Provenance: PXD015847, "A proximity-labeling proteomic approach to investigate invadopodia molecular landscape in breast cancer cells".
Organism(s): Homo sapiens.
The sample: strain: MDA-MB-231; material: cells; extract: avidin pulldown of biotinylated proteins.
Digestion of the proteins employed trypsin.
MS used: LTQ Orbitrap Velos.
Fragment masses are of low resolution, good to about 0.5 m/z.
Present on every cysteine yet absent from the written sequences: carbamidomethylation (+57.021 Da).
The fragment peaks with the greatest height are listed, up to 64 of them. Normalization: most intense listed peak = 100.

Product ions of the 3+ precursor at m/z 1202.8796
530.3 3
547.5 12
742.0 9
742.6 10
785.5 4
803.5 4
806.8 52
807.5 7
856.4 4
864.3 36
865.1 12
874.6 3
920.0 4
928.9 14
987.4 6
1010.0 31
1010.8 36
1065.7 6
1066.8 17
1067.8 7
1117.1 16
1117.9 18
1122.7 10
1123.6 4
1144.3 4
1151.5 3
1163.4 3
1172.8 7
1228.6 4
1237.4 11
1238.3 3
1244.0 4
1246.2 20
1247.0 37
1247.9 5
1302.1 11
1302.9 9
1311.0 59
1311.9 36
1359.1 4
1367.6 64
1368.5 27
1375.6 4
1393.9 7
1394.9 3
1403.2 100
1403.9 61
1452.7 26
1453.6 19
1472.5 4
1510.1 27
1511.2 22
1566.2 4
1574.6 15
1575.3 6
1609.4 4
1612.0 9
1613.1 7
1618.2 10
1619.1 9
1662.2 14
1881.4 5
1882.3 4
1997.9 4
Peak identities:
mz,ion
547.5,y5
1122.7,y10
742.0,y13^2+ +GFR
1612.0,y14 +E
806.8,y14^2+
864.3,y15^2+ +N[Deamidated]
928.9,y16^2+ +E
1010.0,y17^2+ +Y
1066.8,y18^2+ +I
1117.1,y19^2+ +T
1246.2,y21^2+ +EE
1311.0,y22^2+ +E
1510.1,y26^2+
1574.6,y27^2+ +E
1618.2,y28^2+ +S
803.5,b8
874.6,b9 +A
987.4,b10 +L
530.3,y5-NH3
856.4,b9-H2O
1237.4,y21-H2O^2+ or y21-NH3^2+
1123.6,y10 isotope
1613.1,y14 isotope
Call: VGESSEDVALEEETIYEN[Deamidated]EGFRPYAEDTLSAR
Match probability: 90%
Modified residues: deamidation on N18
Monoisotopic mass: 3605.6169 Da
Bond coverage: 16 of 31
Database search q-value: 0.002
Protein match: SH3 and PX domain-containing protein 2A (SH3PXD2A, Q5TCZ1)
Position in protein: 605-636
Observed mass: 3605.617 Da